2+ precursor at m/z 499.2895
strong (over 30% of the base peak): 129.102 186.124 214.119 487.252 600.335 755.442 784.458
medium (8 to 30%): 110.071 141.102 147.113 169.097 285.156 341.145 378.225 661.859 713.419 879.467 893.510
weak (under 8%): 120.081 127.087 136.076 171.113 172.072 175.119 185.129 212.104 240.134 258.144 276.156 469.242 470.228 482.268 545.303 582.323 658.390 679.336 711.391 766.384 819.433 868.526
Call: NVAILPNEK, very strong
Calculated monoisotopic mass: 996.5604 Da
Precursor error: +4.1 ppm
Bond coverage: 6 of 8
Protein: OmpA/MotB domain protein (Celly_1728, F0RBD0)
Residues: 215-223
Taxon: Cellulophaga lytica
Measured neutral mass: 996.564 Da
Peptide ends: one end was not made by the enzyme
Order taken from the database: N1-V2, P6-N7
Fragment assignments: 186.124 (a2), 487.252 (y4), 784.458 (y7), 129.102 (y1-H2O), 214.119 (b2), 600.335 (y5), 713.419 (y6), 285.156 (b3), 341.145 (int PNE), 147.113 (y1), 470.228 (y4-NH3), 276.156 (y2), 258.144 (y2-H2O), 171.113 (int VA), 469.242 (y4-H2O), 185.129 (int AI), 582.323 (y5-H2O), 212.104 (int PN)

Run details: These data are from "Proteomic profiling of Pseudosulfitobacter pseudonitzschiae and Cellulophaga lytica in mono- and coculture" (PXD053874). Species listed for the study: Cellulophaga lytica and Pseudosulfitobacter pseudonitzschiae. The sample: material: cells from agar colonies; medium: RMAR agar (1.2% agar). For digestion, trypsin was used. The mass spectrometer used was Orbitrap Exploris 480, with HCD as the fragmentation method.